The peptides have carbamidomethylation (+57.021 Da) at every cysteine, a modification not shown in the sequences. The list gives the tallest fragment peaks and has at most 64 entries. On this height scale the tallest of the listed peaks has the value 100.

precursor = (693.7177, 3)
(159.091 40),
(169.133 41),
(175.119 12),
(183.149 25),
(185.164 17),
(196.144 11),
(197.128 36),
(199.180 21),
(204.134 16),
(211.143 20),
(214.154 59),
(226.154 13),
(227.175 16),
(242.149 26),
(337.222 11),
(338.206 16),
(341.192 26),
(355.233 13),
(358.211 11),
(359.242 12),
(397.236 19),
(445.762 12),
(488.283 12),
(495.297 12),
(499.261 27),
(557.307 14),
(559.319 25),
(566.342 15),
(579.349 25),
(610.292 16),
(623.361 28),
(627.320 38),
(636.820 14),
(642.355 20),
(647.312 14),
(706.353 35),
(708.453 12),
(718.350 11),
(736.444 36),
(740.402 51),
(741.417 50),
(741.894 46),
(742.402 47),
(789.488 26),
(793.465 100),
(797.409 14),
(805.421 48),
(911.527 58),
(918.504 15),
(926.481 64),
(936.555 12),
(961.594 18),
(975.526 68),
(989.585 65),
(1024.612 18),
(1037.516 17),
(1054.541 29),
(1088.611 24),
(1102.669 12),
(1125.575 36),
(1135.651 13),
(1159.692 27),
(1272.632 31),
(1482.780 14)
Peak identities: 204.134 [y2 +GK] | 341.192 [y3 +H] | 499.261 [y5 +SA] | 627.320 [y6 +Q] | 740.402 [y7 +I] | 926.481 [y8 +W] | 1054.541 [y9 +Q] | 1125.575 [y10 +A] | 636.820 [y11²⁺ +F] | 1482.780 [y13 +PI] | 741.894 [y13²⁺] | 242.149 [b2 +QI] | 355.233 [b3 +L] | 610.292 [y6-NH3] | 1037.516 [y9-NH3] | 797.409 [y14-H2O²⁺] | 337.222 [b3-H2O] | 338.206 [b3-NH3] | 579.349 [b5-H2O] | 789.488 [b7-H2O] | 936.555 [b8-H2O] | 1135.651 [b10-H2O] | 214.154 [a2] | 358.211 [int. PIF] | 557.307 [int. PIFAQ] | 159.091 [imm(W)] | 742.402 [y13²⁺ isotope]
Suggested sequence: QILIEPIFAQWIQSAHGK
Confidence in the match: 0.99
Elemental formula: C98H151N25O25 | Calculated mass: 2078.1313 Da | Backbone bonds with an ion: 12 of 17 | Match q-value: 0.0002 | Neutral mass: 2078.131 Da | Stretches of unproven order: Q1-I2, I4-E5, P6-I7, S14-A15, G17-K18

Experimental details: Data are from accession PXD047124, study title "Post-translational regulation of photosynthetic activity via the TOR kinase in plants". Species sampled: Nicotiana benthamiana. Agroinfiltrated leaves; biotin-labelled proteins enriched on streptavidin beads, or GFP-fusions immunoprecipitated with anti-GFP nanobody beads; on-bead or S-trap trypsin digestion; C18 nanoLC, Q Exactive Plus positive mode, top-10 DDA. The sample: material: leaf; treatment: biotin labelling; time: 30 min; extract: streptavidin enrichment of biotinylated proteins. Digestion protease: trypsin. Fragmentation method: HCD.